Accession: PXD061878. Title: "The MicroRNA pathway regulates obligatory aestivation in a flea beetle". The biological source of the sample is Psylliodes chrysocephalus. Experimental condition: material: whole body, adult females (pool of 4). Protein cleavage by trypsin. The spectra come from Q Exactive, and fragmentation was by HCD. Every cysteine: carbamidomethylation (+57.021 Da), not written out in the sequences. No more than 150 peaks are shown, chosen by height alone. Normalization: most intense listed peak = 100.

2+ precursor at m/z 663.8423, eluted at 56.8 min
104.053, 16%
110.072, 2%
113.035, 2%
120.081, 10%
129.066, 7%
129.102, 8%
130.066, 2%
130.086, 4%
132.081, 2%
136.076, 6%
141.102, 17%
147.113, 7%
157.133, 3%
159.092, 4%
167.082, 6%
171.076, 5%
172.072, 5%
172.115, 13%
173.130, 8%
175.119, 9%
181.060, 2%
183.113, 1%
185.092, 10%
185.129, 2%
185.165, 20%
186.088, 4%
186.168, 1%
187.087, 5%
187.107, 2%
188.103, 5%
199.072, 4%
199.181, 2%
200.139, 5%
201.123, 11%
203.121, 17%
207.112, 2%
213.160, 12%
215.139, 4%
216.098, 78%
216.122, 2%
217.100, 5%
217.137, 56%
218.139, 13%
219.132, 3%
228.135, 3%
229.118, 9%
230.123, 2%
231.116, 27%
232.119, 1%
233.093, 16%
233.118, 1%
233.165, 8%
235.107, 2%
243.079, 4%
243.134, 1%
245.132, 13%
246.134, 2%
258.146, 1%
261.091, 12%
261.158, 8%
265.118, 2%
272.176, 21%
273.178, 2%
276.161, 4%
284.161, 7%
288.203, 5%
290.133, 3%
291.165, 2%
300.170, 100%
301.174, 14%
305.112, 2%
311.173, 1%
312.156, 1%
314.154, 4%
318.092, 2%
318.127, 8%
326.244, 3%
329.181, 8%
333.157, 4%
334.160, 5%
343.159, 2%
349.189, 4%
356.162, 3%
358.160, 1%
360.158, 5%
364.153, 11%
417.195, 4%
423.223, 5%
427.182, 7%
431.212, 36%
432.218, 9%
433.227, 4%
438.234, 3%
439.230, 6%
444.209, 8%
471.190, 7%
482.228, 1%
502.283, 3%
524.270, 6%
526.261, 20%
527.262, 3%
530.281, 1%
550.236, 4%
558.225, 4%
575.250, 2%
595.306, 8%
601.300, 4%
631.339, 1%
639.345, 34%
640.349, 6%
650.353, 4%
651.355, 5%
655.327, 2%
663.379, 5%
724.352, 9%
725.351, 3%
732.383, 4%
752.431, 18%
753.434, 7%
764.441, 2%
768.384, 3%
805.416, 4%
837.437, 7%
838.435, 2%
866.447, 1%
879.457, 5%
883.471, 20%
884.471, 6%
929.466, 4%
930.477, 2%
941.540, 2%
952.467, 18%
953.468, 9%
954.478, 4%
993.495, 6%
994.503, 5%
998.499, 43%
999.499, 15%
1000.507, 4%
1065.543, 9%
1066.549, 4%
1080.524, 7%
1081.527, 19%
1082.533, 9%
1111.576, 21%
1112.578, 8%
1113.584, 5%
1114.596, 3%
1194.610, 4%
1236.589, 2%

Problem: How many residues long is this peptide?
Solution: 11 residues in total.

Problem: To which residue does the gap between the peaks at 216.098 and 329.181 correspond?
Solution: The gap equals 113.083 and corresponds to leucine or isoleucine (L/I), which has a residue mass of 113.084.

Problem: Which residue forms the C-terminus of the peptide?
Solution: Residue: arginine (R).

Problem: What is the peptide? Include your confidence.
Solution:
  TNIDMILSYTR (99%)

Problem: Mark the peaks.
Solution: b(2) = 216.098, y(8) = 998.499, y(5) = 639.345, y(9) = 1111.576, y(7) = 883.471, y(4) = 526.261, y(6) = 752.431, imm. M = 104.053, y(8) M+1 = 999.499, y(1) = 175.119, y(9) M+1 = 1112.578, b(4) = 444.209, b(3) = 329.181, b(4)-NH3 = 427.182, y(6) M+1 = 753.434, y(5) M+1 = 640.349, y(7) M+1 = 884.471, y(3) = 439.230, imm. Y = 136.076, y(9) M+2 = 1113.584, internal IDM = 360.158, b(2) M+1 = 217.100, a(2) = 188.103, b(2)-NH3 = 199.072, y(8) M+2 = 1000.507, b(5)-NH3 = 558.225, y(9) M+3 = 1114.596, y(4) M+1 = 527.262, b(5) = 575.250, p-NH3²⁺ = 655.327, internal NID = 343.159, b(3)-NH3 = 312.156, y(7)-NH3 = 866.447, b(3)-H2O = 311.173

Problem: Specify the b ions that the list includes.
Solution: b2, b3, b4 and b5.